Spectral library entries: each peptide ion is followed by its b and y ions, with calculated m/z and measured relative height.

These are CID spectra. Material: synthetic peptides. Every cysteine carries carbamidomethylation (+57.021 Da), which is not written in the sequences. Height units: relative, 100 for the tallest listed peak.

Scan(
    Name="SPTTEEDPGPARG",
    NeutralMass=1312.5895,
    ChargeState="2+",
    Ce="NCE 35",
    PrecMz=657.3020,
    mz=[286.140, 387.187, 400.230, 457.252, 516.230, 554.305, 565.260, 613.786, 619.786, 645.273, 669.331, 760.300, 798.374, 914.374, 927.417, 1028.464, 1082.464, 1129.512],
    intensity=[1, 1, 4, 3, 6, 100, 4, 5, 10, 5, 6, 56, 13, 2, 11, 8, 1, 5],
    ion=["b3", "b4", "y4", "y5", "b5", "y6", "y11^2", "y12^2", "b12^2", "b6", "y7", "b7", "y8", "b9", "y9", "y10", "b11", "y11"]
)

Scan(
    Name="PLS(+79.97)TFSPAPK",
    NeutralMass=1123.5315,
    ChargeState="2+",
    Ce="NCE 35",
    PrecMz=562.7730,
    mz=[211.144, 244.166, 315.203, 378.142, 412.255, 499.287, 514.247, 626.259, 646.356, 713.291, 747.404, 881.380, 914.402, 1027.486],
    intensity=[8, 10, 1, 6, 10, 10, 100, 1, 9, 2, 10, 3, 12, 1],
    ion=["b2", "y2", "y3", "b3", "y4", "y5", "y9^2", "b5", "y6", "b6", "y7", "b8", "y8", "y9"]
)

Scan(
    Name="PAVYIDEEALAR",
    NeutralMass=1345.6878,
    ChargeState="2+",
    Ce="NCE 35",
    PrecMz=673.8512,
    mz=[246.156, 268.166, 359.240, 402.198, 430.277, 431.229, 458.740, 540.272, 544.313, 559.320, 589.806, 625.325, 659.340, 688.362, 788.383, 803.389, 916.473, 917.425, 988.462, 1079.537, 1101.546, 1172.583, 1178.605, 1249.642],
    intensity=[9, 31, 9, 2, 16, 39, 1, 3, 35, 18, 10, 2, 20, 28, 6, 100, 77, 37, 10, 93, 10, 5, 40, 6],
    ion=["y2", "b3", "y3", "y7^2", "y4", "b4", "y8^2", "y9^2", "b5", "y5", "y10^2", "y11^2", "b6", "y6", "b7", "y7", "y8", "b8", "b9", "y9", "b10", "b11", "y10", "y11"]
)

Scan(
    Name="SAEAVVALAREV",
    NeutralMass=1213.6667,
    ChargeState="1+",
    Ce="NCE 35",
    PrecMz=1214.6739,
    mz=[359.156, 403.230, 458.225, 474.267, 557.293, 587.351, 628.330, 658.388, 741.414, 757.457, 812.451, 856.525, 927.562, 968.552, 1056.605, 1097.595, 1127.642],
    intensity=[1, 1, 4, 3, 4, 2, 8, 6, 7, 5, 4, 5, 100, 36, 3, 35, 4],
    ion=["b4", "y3", "b5", "y4", "b6", "y5", "b7", "y6", "b8", "y7", "b9", "y8", "y9", "b10", "y10", "b11", "y11"]
)

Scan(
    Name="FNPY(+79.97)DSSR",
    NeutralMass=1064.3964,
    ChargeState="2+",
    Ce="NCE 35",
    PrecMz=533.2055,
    mz=[175.119, 262.151, 349.183, 459.671, 464.210, 707.240, 717.228, 804.292],
    intensity=[1, 25, 3, 6, 1, 3, 1, 100],
    ion=["y1", "y2", "y3", "y7^2", "y4", "y5", "b5", "y6"]
)

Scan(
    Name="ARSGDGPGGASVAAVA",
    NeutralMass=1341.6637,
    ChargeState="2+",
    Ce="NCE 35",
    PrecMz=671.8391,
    mz=[487.226, 506.744, 542.263, 577.781, 627.315, 698.322, 755.343, 826.380, 856.452, 913.412, 1012.481, 1083.518, 1154.555],
    intensity=[3, 1, 8, 30, 100, 1, 2, 5, 2, 1, 7, 5, 8],
    ion=["b5", "b12^2", "b13^2", "b14^2", "b15^2", "b8", "b9", "b10", "y11", "b11", "b12", "b13", "b14"]
)

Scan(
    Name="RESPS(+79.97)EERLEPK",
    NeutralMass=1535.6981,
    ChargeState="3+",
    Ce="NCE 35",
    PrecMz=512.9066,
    mz=[244.166, 286.151, 321.700, 386.222, 450.743, 486.292, 526.214, 534.242, 582.768, 626.284, 647.277, 695.804, 766.277],
    intensity=[30, 5, 1, 12, 2, 7, 2, 5, 3, 2, 100, 2, 3],
    ion=["y2", "b2", "y5^2", "y6^2", "y7^2", "y4", "b8^2", "y8^2", "y9^2", "y10^2", "b10^2", "b11^2", "b6"]
)

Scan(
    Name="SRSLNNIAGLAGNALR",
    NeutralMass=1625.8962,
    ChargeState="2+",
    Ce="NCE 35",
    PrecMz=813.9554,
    mz=[244.140, 288.203, 331.172, 359.240, 386.227, 428.735, 444.257, 457.246, 473.283, 478.288, 513.788, 530.305, 535.309, 549.307, 558.299, 577.817, 592.331, 601.342, 634.839, 648.873, 670.357, 672.342, 692.389, 714.426, 726.900, 770.439, 771.447, 785.426, 842.484, 856.464, 913.485, 955.568, 1026.569, 1069.611, 1097.606, 1154.628, 1183.654, 1268.671, 1296.738, 1339.708, 1383.770, 1452.792],
    intensity=[4, 3, 4, 2, 1, 2, 4, 3, 5, 3, 8, 23, 3, 3, 8, 2, 3, 33, 2, 6, 21, 18, 5, 17, 6, 13, 63, 53, 100, 28, 14, 29, 34, 41, 26, 9, 27, 14, 14, 18, 38, 47],
    ion=["b2", "y2", "b3", "y3", "y8^2", "b8^2", "b4", "b9^2", "y4", "y10^2", "b10^2", "y5", "y11^2", "b11^2", "b5", "b12^2", "y12^2", "y6", "b13^2", "y13^2", "b14^2", "b6", "y14^2", "y7", "b15^2", "y15^2", "y8", "b7", "y9", "b8", "b9", "y10", "b10", "y11", "b11", "b12", "y12", "b13", "y13", "b14", "y14", "b15"]
)

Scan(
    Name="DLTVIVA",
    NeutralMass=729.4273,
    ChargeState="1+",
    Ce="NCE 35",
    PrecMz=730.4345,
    mz=[330.166, 401.276, 429.234, 502.324, 542.318, 641.387],
    intensity=[2, 1, 21, 1, 77, 100],
    ion=["b3", "y4", "b4", "y5", "b5", "b6"]
)

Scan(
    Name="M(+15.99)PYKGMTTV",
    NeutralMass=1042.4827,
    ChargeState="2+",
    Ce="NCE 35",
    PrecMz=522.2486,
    mz=[219.134, 245.095, 320.182, 400.205, 408.159, 413.185, 448.731, 451.222, 463.709, 508.244, 536.254, 636.339, 724.316, 799.402, 825.363, 896.455, 926.411],
    intensity=[55, 24, 18, 33, 27, 15, 18, 6, 100, 9, 9, 36, 42, 94, 67, 42, 42],
    ion=["y2", "b2", "y3", "y7^2", "b3", "b7^2", "y8^2", "y4", "b8^2", "y5", "b4", "y6", "b6", "y7", "b7", "y8", "b8"]
)

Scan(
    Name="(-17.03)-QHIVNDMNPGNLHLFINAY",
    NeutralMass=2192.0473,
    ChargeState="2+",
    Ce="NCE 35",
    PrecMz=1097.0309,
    mz=[362.182, 367.161, 461.251, 480.245, 575.294, 627.314, 690.321, 727.336, 740.398, 783.878, 809.888, 821.361, 857.412, 877.457, 913.954, 916.443, 935.404, 970.975, 972.985, 990.541, 1006.494, 1032.457, 1104.584, 1161.605, 1203.521, 1258.658, 1316.605, 1372.701, 1453.664, 1503.741, 1566.748, 1618.768, 1713.817, 1732.811, 1826.901, 1831.880],
    intensity=[19, 2, 18, 2, 15, 3, 45, 6, 2, 12, 2, 17, 28, 16, 33, 1, 100, 57, 4, 10, 100, 4, 2, 7, 9, 95, 15, 21, 10, 14, 12, 8, 9, 14, 6, 7],
    ion=["b3", "y3", "b4", "y4", "b5", "y5", "b6", "b13^2", "y6", "b14^2", "y14^2", "b7", "b15^2", "y7", "b16^2", "y16^2", "b8", "b17^2", "y17^2", "y8", "b18^2", "b9", "y9", "y10", "b11", "y11", "b12", "y12", "b13", "y13", "b14", "y14", "b15", "y15", "b16", "y16"]
)

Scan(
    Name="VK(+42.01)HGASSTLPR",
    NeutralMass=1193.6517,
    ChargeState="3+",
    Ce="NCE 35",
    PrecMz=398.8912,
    mz=[136.589, 175.119, 193.132, 204.124, 232.634, 243.655, 268.153, 270.181, 272.172, 287.171, 311.669, 330.687, 355.185, 366.206, 385.256, 405.709, 407.240, 462.251, 463.246, 464.262, 486.303, 510.777, 535.299, 548.299, 573.336, 622.331, 660.367, 709.363, 810.410],
    intensity=[1, 10, 5, 2, 2, 15, 53, 9, 78, 11, 40, 10, 27, 10, 91, 5, 26, 17, 10, 10, 100, 4, 33, 13, 32, 18, 22, 6, 7],
    ion=["y2^2", "y1", "y3^2", "b3^2", "b4^2", "y4^2", "b5^2", "b2", "y2", "y5^2", "b6^2", "y6^2", "b7^2", "y7^2", "y3", "b8^2", "b3", "b9^2", "y9^2", "b4", "y4", "b10^2", "b5", "y10^2", "y5", "b6", "y6", "b7", "b8"]
)